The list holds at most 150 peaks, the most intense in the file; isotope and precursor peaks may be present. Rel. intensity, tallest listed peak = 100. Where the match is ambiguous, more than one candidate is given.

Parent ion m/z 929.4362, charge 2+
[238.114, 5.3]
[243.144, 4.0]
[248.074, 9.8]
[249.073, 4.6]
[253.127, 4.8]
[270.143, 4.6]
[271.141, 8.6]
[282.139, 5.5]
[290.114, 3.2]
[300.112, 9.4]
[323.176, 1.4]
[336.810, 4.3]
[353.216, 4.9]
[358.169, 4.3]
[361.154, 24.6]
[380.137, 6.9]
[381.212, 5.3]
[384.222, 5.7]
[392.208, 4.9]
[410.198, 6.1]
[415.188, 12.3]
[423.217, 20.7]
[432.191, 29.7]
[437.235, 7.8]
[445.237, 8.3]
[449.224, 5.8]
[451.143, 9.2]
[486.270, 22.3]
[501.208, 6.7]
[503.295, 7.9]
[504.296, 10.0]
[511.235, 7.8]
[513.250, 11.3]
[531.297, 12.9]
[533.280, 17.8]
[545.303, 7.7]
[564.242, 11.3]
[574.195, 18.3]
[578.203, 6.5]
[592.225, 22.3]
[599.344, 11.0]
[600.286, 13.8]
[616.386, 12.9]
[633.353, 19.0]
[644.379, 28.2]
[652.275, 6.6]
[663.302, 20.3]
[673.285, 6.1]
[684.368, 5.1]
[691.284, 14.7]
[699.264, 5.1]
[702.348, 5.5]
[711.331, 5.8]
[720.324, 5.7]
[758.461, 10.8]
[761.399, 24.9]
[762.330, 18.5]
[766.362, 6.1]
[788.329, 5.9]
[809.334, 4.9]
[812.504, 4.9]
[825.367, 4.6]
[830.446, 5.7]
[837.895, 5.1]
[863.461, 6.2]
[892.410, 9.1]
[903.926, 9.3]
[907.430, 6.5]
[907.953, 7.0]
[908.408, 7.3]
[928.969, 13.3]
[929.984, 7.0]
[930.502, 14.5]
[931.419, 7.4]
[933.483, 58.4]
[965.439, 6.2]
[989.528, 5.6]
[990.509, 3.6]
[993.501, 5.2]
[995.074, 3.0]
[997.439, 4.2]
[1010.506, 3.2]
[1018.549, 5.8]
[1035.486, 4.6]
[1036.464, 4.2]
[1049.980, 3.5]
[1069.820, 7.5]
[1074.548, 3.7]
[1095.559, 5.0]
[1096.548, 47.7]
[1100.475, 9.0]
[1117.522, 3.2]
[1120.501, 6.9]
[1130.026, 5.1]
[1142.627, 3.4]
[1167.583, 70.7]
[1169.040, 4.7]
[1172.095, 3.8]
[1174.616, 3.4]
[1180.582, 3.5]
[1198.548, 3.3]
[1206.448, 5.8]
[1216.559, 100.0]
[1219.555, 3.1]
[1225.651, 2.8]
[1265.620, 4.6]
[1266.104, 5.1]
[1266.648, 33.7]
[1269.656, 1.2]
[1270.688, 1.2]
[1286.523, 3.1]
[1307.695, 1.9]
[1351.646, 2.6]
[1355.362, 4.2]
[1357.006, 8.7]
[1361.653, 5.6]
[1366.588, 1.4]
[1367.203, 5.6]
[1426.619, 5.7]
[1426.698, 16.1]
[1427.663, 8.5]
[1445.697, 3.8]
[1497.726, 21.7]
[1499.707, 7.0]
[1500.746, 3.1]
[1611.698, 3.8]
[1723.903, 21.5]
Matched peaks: y4 = 533.280, y6 +EV = 761.399, y8 +AT = 933.483, y9 +Y = 1096.548, y10 +A = 1167.583, y11 +V = 1266.648, y12 +C(cam) = 1426.698, y13 +A = 1497.726, b2 +SC(cam) = 248.074, b3 +I = 361.154, b4 +A = 432.191, b5 +C(cam) = 592.225, b6 +V = 691.284, b7 +A = 762.330, b6-H2O = 673.285, a6 = 663.302
Top candidate: SC(cam)IAC(cam)VAYATEVAWTR
Confidence: very strong, 99%
Calculated monoisotopic mass: 1856.8549 Da
Precursor mass error: +1.6 ppm
Intensity explained: 34%
Protein: Myeloid-associated differentiation marker (MYADM, Q96S97)
Position in protein: 144-159
Protein's organism: Homo sapiens
Neutral mass: 1856.858 Da
Residues the ladder does not order: S1-C2, A9-T10, E11-V12, A13-R16

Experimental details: This one is from Homo sapiens. enzyme=trypsin. Note that the instrument was timsTOF Pro. Peaks come from MaxQuant's processed lists, in which most multiply charged fragments are given as 1+.